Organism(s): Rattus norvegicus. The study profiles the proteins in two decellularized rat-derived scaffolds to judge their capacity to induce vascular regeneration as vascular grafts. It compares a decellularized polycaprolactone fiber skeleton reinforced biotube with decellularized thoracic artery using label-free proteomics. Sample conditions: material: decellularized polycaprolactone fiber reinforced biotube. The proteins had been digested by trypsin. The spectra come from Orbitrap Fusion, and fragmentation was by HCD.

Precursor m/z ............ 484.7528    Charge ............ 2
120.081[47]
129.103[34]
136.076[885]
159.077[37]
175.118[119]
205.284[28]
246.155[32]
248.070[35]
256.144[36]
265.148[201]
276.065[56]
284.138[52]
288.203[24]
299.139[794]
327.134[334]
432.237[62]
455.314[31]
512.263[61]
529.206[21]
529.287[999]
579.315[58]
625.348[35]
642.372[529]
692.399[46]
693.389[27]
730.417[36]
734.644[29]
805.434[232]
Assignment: YYLPWAR
Conf.: confident
Modified residues: none | Calculated mass: 967.4916 Da | Precursor neutral mass: 967.491 Da | Specificity: one end was not made by the enzyme
Peaks accounted for: 529.287 is y4+, 136.076 is Y immonium, 299.139 is a2+, 642.372 is y5+, 327.134 is b2+, 805.434 is y6+, 265.148 is y4++, 175.118 is y1+, 432.237 is y3+, 512.263 is y4-NH3+, 284.138 is internal-PW, 256.144 is internal-PW-CO, 625.348 is y5-NH3+, 246.155 is y2+